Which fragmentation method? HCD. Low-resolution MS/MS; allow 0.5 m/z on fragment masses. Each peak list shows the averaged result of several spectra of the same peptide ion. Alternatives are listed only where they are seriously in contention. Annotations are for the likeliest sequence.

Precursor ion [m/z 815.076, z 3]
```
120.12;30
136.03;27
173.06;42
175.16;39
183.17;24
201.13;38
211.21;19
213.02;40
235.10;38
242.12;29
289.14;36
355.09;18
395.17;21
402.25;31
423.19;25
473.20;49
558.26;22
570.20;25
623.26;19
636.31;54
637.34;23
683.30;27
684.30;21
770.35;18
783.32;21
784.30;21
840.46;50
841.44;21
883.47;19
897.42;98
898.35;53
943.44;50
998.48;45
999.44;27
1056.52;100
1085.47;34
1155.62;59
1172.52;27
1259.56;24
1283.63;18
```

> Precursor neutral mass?
Multiplying (m/z − 1.00728) by 3 gives a neutral mass of 2442.206 Da.

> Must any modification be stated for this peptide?
None.

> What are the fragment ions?
175.16 is y1, 289.14 is y2, 402.25 is y3, 473.20 is y4, 636.31 is y5, 783.32 is y6, 840.46 is y7, 897.42 is y8, 998.48 is y9, 1085.47 is y10, 1172.52 is y11, 1259.56 is y12, 201.13 is b2, 623.26 is b6, 770.35 is b7, 883.47 is b8, 183.17 is b2-H2O, 395.17 is b4-H2O, 173.06 is a2, 120.12 is imm. F, 136.03 is imm. Y, 637.34 is y5+i, 841.44 is y7+i, 898.35 is y8+i, 999.44 is y9+i

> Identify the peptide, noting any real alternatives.
ISPDPIFLTAESSSTGGFYAINR, probability 99%

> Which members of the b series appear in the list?
b2, b6, b7 and b8.

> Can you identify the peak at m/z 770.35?
m/z 770.35 corresponds to b7, i.e. the first 7 residues (ISPDPIF), charge 1+.

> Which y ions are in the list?
y1, y2, y3, y4, y5, y6, y7, y8, y9, y10, y11 and y12.